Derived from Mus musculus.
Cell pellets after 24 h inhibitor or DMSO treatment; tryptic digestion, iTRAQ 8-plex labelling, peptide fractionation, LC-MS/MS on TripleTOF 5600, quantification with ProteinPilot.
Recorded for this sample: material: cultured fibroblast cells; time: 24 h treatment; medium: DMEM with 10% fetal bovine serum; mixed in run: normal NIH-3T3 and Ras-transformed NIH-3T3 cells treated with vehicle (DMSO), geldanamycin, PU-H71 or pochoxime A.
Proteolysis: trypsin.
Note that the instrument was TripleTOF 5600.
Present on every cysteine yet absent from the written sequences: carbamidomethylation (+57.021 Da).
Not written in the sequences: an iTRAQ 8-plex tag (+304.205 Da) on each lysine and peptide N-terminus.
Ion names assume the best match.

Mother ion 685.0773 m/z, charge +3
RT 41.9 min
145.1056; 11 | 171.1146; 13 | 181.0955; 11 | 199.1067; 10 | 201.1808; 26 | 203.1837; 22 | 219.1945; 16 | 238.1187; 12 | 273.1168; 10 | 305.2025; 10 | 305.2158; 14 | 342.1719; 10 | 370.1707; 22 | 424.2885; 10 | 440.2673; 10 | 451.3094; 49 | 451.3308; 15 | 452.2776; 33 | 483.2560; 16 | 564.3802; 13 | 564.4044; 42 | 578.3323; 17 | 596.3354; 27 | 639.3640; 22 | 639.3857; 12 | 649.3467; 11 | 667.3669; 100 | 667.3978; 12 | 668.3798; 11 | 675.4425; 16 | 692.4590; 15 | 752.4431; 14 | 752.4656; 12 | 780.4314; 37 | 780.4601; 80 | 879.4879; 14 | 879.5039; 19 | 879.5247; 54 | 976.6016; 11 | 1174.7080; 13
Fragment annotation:
451.3094  y1
564.4044  y2
692.4590  y3
976.6016  y6
1174.7080  y8
452.2776  b1
596.3354  b3
667.3669  b4
780.4601  b5
879.5247  b6
675.4425  y3-NH3
578.3323  b3-H2O
424.2885  a1
181.0955  PT-H2O internal
199.1067  PT internal
273.1168  TGN internal
370.1707  PTGN internal
483.2560  PTGNL internal
Top candidate: FGSALVPTGNLQLK
Confidence: very high
Not ruled out: none
Modified residues: only the fixed ones; Molecular formula: C80[13C]14H157N23[15N]2O25; Theoretical neutral mass: 2052.2193 Da; Error: -4.5 ppm; Explained intensity: 61%; Bonds covered: 9 of 13; Taxon: Mus musculus